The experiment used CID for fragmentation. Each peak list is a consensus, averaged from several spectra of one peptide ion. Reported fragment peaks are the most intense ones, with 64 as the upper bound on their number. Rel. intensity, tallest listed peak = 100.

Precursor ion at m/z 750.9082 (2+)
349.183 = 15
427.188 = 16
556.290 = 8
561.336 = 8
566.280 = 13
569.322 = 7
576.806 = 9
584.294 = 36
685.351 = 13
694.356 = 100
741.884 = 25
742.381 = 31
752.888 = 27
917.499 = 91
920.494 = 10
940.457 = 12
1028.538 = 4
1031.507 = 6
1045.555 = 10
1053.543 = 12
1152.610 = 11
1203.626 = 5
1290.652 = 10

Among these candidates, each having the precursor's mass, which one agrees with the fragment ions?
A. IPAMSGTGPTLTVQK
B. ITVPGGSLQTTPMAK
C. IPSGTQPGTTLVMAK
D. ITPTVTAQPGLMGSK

C, peptide IPSGTQPGTTLVMAK.

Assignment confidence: high
Peak identities:
y3	349.183
y5	561.336
y9	917.499
y10	1045.555
y12	1203.626
y13	1290.652
y14^2+	694.356
b6	584.294
b10	940.457
b11	1053.543
b12	1152.610
y10-NH3	1028.538
y14-H2O^2+	685.351
b6-H2O	566.280
precursor-NH3^2+	742.381
internal-PGTTLV	569.322